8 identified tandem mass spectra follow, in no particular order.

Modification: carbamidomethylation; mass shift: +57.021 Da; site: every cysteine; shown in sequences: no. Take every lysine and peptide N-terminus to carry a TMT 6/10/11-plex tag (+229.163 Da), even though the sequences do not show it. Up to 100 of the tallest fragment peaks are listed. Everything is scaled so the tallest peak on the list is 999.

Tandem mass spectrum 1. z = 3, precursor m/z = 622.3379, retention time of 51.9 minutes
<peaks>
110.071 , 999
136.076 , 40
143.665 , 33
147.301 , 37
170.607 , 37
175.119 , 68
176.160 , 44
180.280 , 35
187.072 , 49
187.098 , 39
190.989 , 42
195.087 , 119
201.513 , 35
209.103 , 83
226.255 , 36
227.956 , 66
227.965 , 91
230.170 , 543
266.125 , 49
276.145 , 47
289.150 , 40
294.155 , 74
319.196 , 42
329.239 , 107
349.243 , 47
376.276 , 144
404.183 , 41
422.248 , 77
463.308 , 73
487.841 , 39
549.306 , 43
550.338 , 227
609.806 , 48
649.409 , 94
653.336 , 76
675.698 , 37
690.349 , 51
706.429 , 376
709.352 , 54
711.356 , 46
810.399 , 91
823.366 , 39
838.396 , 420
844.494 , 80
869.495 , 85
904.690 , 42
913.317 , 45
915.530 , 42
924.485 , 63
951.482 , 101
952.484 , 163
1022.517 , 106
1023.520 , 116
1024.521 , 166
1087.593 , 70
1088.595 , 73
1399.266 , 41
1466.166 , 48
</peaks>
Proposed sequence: VYCGEIAHGVSSK, probability 99%
Precursor mass error: +0.0 ppm
Order taken from the database: Y2-G4
Interpreted peaks: y1 = 376.276, y2 = 463.308, y3 = 550.338, y4 = 649.409, y5 = 706.429, y6^2 = 422.248, b1 = 329.239, b4 = 709.352, b5 = 838.396, b6 = 951.482, b7 = 1022.517, a5 = 810.399, internal GE = 187.072, internal HG = 195.087, internal AH = 209.103, internal AHG = 266.125, internal HGV = 294.155, Imm-H = 110.071, Imm-Y = 136.076, cleaved tag = 230.170, b7 M+1 = 1023.520

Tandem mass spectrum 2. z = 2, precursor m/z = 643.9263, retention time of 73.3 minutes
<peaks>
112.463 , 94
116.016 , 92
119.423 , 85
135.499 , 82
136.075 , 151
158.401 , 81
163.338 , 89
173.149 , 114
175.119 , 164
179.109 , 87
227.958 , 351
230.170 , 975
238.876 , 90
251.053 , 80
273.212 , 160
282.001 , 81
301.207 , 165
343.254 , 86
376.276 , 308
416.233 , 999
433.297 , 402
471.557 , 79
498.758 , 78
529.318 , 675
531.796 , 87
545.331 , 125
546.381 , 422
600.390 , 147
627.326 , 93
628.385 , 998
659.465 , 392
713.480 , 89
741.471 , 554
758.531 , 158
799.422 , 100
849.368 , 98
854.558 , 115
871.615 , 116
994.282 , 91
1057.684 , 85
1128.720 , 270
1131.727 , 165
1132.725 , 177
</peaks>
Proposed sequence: ADLVILGK, probability 99%
Precursor mass error: +0.4 ppm
Order taken from the database: none
Interpreted peaks: y1 = 376.276, y2 = 433.297, y3 = 546.381, y4 = 659.465, y5 = 758.531, y6 = 871.615, b1 = 301.207, b2 = 416.233, b3 = 529.318, b4 = 628.385, b5 = 741.471, b6 = 854.558, a1 = 273.212, a4 = 600.390, a5 = 713.480, cleaved tag = 230.170

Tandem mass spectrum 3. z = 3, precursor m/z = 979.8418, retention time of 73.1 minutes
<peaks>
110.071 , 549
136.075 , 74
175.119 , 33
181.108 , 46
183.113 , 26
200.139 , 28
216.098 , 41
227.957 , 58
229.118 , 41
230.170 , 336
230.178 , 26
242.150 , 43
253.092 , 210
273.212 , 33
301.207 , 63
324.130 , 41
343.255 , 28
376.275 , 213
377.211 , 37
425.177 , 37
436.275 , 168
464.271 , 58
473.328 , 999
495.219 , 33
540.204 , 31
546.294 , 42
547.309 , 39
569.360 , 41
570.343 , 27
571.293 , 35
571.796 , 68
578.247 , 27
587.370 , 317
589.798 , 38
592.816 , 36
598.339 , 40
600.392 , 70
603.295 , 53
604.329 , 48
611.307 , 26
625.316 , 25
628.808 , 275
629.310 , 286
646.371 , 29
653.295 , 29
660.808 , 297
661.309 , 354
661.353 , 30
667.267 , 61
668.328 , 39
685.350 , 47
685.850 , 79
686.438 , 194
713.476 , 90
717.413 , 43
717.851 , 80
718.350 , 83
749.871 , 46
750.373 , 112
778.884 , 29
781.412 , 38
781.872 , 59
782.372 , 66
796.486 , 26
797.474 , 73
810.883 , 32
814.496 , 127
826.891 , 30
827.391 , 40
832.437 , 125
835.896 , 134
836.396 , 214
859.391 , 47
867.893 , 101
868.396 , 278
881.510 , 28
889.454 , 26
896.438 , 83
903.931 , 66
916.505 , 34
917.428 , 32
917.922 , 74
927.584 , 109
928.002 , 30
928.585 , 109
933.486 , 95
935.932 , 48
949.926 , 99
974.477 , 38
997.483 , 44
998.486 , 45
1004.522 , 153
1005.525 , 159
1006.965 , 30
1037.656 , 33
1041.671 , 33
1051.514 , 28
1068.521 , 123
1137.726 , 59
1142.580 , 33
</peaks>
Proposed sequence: AYM(ox)GIDTAHDLEGDYILQVNPK, probability 99%
Precursor mass error: +1.4 ppm
Order taken from the database: L11-E12, G13-D14, Y15-I16
Interpreted peaks: y1 = 376.275, y2 = 473.328, y3 = 587.370, y4 = 686.438, y5 = 814.496, y6 = 927.584, b1 = 301.207, b2 = 464.271, b3 = 611.307, b4 = 668.328, b5 = 781.412, b6 = 896.438, b7 = 997.483, b8 = 1068.521, b9^2 = 603.295, b10^2 = 660.808, b12^2 = 781.872, b14^2 = 867.893, y3-H2O = 569.360, y3-NH3 = 570.343, y5-NH3 = 797.474, b3-CH4SO = 547.309, b4-CH4SO = 604.329, b5-CH4SO = 717.413, b6-CH4SO = 832.437, b7-CH4SO = 933.486, b8-CH4SO = 1004.522, a1 = 273.212, a2 = 436.275, internal ID = 229.118, internal LQ = 242.150, internal HD = 253.092, internal AHD = 324.130, internal DTAH = 425.177, internal HDLE = 495.219, Imm-H = 110.071, Imm-Y = 136.075, cleaved tag = 230.170, b10^2 M+1 = 661.309, b12^2 M+1 = 782.372, y6 M+1 = 928.585, b7 M+1 = 998.486, b8-CH4SO M+1 = 1005.525

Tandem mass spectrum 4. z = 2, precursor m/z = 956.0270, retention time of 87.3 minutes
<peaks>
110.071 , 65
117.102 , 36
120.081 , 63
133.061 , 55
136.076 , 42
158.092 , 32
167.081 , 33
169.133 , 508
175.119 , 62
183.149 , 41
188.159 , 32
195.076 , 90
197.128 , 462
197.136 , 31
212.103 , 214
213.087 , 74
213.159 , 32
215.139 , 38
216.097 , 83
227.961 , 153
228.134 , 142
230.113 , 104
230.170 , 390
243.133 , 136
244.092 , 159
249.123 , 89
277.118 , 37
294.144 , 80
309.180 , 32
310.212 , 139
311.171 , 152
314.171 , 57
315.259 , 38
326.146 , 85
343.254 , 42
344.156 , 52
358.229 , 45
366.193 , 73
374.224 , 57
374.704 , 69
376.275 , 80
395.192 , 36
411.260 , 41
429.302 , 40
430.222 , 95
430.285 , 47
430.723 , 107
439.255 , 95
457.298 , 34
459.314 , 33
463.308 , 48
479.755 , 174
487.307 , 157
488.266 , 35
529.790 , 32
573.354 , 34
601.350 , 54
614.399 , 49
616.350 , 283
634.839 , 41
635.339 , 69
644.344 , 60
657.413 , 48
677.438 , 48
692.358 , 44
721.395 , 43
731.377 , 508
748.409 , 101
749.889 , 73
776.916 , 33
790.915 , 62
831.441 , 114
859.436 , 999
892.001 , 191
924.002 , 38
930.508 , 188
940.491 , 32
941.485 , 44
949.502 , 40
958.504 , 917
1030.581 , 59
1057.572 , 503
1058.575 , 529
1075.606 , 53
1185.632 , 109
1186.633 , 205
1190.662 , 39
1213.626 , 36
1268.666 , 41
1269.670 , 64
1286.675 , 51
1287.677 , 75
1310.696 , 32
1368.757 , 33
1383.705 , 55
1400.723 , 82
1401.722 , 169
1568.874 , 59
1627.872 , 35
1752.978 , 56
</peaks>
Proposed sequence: SNGIFTLLDEESK, probability 90%
Precursor mass error: -0.4 ppm
Order taken from the database: S1-G3, T6-L7, L8-D9
Interpreted peaks: y1 = 376.275, y2 = 463.308, y4 = 721.395, y6 = 949.502, y9 = 1310.696, b3 = 488.266, b4 = 601.350, b5 = 748.409, b9 = 1190.662, a4 = 573.354, Imm-F = 120.081, cleaved tag = 230.170

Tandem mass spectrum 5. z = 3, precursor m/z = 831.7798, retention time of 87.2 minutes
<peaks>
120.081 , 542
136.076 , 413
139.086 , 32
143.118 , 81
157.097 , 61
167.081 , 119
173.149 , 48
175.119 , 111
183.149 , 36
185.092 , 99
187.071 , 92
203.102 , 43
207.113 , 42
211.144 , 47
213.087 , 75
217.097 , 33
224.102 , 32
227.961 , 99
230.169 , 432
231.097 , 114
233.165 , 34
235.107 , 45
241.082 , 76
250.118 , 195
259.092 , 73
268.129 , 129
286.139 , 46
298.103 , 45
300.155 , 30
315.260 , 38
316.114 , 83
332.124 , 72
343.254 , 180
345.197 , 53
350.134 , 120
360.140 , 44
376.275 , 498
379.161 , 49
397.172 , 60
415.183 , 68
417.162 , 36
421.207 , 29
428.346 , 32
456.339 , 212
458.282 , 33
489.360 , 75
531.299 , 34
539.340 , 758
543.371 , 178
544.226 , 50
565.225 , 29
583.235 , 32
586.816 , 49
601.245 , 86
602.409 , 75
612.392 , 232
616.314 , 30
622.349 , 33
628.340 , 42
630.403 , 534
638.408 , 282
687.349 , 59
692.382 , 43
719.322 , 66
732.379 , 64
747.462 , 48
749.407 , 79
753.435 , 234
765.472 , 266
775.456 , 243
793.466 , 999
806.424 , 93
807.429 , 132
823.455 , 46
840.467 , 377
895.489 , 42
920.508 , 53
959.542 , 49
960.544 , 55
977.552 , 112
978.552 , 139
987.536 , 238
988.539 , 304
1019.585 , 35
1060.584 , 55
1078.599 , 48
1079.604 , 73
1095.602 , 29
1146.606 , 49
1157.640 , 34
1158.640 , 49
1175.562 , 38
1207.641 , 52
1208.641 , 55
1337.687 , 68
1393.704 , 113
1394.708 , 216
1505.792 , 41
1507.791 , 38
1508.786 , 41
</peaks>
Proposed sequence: LISSYPSTEEGIFSDVYK, probability 99%
Precursor mass error: +3.3 ppm
Order taken from the database: P6-S7
Interpreted peaks: y1 = 376.275, y2 = 539.340, y3 = 638.408, y4 = 753.435, y5 = 840.467, y6 = 987.536, y8 = 1157.640, b1 = 343.254, b2 = 456.339, b3 = 543.371, b4 = 630.403, b5 = 793.466, b7 = 977.552, b8 = 1078.599, b9 = 1207.641, b11 = 1393.704, b4-H2O = 612.392, b5-H2O = 775.456, b7-H2O = 959.542, b8-H2O = 1060.584, a1 = 315.260, a2 = 428.346, a4 = 602.409, a5 = 765.472, internal PS-CO = 157.097, internal PS-H2O = 167.081, internal PS = 185.092, internal EG = 187.071, internal TE-CO = 203.102, internal FS-CO = 207.113, internal TE-H2O = 213.087, internal FS-H2O = 217.097, internal TE = 231.097, internal FS = 235.107, internal EE-H2O = 241.082, internal EE = 259.092, internal PST-H2O = 268.129, internal PST = 286.139, internal EEG-H2O = 298.103, internal EGI = 300.155, internal EEG = 316.114, internal FSD-H2O = 332.124, internal FSD = 350.134, internal TEE = 360.140, internal PSTE = 415.183, internal TEEG = 417.162, internal PSTEE = 544.226, internal PSTEEG = 601.245, Imm-F = 120.081, Imm-Y = 136.076, cleaved tag = 230.169, b7-H2O M+1 = 960.544, b9 M+1 = 1208.641

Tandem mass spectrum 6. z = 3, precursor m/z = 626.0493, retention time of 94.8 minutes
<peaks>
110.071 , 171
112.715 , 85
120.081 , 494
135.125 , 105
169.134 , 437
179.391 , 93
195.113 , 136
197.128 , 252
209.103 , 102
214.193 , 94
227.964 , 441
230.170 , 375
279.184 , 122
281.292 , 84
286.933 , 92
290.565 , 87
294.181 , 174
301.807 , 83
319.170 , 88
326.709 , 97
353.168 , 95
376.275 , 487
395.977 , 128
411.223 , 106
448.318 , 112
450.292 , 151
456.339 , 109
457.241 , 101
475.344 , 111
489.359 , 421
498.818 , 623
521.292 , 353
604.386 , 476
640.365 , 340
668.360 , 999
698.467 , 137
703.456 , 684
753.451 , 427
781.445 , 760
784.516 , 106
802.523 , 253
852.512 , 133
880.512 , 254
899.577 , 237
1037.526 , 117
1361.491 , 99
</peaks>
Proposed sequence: SFGFLVPPVVDLK, probability 99%
Precursor mass error: -0.8 ppm
Order taken from the database: S1-G3
Interpreted peaks: y1 = 376.275, y2 = 489.359, y3 = 604.386, y4 = 703.456, y5 = 802.523, y6 = 899.577, y6^2 = 450.292, y7^2 = 498.818, b3 = 521.292, b4 = 668.360, b5 = 781.445, b6 = 880.512, y3-NH3^2 = 294.181, y5-H2O = 784.516, a4 = 640.365, a5 = 753.451, a6 = 852.512, internal VP-CO = 169.134, internal PP = 195.113, internal VP = 197.128, internal PVVD = 411.223, Imm-F = 120.081, cleaved tag = 230.170

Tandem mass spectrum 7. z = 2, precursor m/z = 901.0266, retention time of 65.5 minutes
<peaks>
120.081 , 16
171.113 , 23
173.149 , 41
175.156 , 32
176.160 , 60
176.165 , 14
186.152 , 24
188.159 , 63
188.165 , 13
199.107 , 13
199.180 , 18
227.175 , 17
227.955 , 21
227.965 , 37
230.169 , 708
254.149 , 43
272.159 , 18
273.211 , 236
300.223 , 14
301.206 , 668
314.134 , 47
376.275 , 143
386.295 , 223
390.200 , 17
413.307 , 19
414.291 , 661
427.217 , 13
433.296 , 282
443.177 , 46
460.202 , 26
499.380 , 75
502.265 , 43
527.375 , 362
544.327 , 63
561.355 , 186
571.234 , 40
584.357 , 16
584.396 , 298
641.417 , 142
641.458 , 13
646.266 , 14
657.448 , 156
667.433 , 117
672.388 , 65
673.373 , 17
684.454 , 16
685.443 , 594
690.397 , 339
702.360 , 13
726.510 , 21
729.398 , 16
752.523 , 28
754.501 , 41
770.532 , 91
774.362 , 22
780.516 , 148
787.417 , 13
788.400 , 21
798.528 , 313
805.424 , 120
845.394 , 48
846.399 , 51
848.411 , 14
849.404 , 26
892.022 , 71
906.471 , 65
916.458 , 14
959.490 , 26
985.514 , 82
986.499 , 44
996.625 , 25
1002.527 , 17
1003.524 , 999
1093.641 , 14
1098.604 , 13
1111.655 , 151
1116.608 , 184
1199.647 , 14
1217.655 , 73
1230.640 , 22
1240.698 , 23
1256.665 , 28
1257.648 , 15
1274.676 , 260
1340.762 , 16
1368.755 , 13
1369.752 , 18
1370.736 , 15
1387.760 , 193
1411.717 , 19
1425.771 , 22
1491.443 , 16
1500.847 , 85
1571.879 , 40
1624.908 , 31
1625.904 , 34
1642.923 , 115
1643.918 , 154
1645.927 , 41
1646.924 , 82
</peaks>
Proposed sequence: AILGTLPTDEQGK, probability 99%
Precursor mass error: -0.7 ppm
Order taken from the database: none
Interpreted peaks: y1 = 376.275, y2 = 433.296, y3 = 561.355, y4 = 690.397, y5 = 805.424, y6 = 906.471, y7 = 1003.524, y7^2 = 502.265, y8 = 1116.608, y9 = 1217.655, y10 = 1274.676, y11 = 1387.760, y12 = 1500.847, b1 = 301.206, b2 = 414.291, b3 = 527.375, b4 = 584.396, b5 = 685.443, b6 = 798.528, b8 = 996.625, b9 = 1111.655, b10 = 1240.698, b11 = 1368.755, b12 = 1425.771, y3-NH3 = 544.327, y4-H2O = 672.388, y4-NH3 = 673.373, y5-H2O = 787.417, y5-NH3 = 788.400, y7-H2O = 985.514, y7-NH3 = 986.499, y8-H2O = 1098.604, y9-H2O = 1199.647, y10-H2O = 1256.665, y10-NH3 = 1257.648, y11-H2O = 1369.752, y11-NH3 = 1370.736, b5-H2O = 667.433, b6-H2O = 780.516, b9-H2O = 1093.641, a1 = 273.211, a2 = 386.295, a3 = 499.380, a5 = 657.448, a6 = 770.532, a11 = 1340.762, parent-H2O^2 = 892.022, internal LG = 171.113, internal PT = 199.107, internal IL-CO = 199.180, internal IL = 227.175, internal LGT-H2O = 254.149, internal LGT = 272.159, internal PTD = 314.134, internal LPTD = 427.217, internal PTDE = 443.177, internal PTDEQ = 571.234, cleaved tag = 230.169

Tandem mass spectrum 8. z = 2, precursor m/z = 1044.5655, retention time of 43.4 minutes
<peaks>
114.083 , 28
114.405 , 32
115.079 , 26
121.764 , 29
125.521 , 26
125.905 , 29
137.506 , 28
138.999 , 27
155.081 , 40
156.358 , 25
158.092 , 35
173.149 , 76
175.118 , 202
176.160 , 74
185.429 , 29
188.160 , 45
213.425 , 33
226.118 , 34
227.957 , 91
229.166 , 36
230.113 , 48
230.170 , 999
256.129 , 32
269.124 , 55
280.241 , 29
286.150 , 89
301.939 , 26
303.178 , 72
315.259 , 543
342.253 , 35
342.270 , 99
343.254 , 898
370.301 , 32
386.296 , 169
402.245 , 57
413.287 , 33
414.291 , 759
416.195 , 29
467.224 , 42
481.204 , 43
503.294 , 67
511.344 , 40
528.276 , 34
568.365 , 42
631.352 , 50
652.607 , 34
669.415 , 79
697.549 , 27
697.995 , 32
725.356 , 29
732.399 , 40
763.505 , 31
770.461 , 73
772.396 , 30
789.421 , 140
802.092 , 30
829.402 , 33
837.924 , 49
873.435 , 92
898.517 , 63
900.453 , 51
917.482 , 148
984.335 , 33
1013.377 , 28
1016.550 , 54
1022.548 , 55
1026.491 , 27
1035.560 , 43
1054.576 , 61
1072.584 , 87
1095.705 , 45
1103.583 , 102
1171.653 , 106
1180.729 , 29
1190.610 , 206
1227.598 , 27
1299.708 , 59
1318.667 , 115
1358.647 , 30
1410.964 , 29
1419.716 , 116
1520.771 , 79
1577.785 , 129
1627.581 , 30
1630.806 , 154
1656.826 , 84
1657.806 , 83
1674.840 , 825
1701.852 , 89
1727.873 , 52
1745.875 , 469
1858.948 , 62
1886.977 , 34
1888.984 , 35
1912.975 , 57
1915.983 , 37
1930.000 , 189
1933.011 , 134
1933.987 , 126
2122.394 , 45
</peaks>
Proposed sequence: IAPGTTQSSVQGTQTVQR, probability 99%
Precursor mass error: -0.4 ppm
Order taken from the database: none
Interpreted peaks: y1 = 175.118, y2 = 303.178, y3 = 402.245, y4 = 503.294, y5 = 631.352, y6 = 732.399, y7 = 789.421, y8 = 917.482, y9 = 1016.550, y10 = 1103.583, y11 = 1190.610, y12 = 1318.667, y13 = 1419.716, y14 = 1520.771, y15 = 1577.785, y16 = 1674.840, y16^2 = 837.924, y17 = 1745.875, y17^2 = 873.435, b1 = 343.254, b2 = 414.291, b3 = 511.344, b4 = 568.365, b5 = 669.415, b6 = 770.461, b7 = 898.517, b9 = 1072.584, b10 = 1171.653, b11 = 1299.708, y1-NH3 = 158.092, y2-NH3 = 286.150, y7-NH3 = 772.396, y8-NH3 = 900.453, y16-H2O = 1656.826, y16-NH3 = 1657.806, y17-H2O = 1727.873, b9-H2O = 1054.576, a1 = 315.259, a2 = 386.296, parent-H2O^2 = 1035.560, internal PG = 155.081, internal APG = 226.118, internal TQ = 230.113, internal PGT = 256.129, cleaved tag = 230.170

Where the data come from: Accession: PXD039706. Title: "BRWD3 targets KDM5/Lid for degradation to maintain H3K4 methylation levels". Source organism: Drosophila melanogaster. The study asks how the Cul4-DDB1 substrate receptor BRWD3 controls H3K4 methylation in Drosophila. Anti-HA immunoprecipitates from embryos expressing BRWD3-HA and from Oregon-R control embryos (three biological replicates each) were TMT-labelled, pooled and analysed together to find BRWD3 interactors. The sample: material: embryos; time: 18-24 h after egg laying; extract: anti-HA immunoprecipitation; mixed conditions: BRWD3-HA IP and Oregon-R control IP, 3 replicates each. Digested with trypsin. Peptides were fragmented with HCD and the spectra were recorded on Orbitrap Fusion.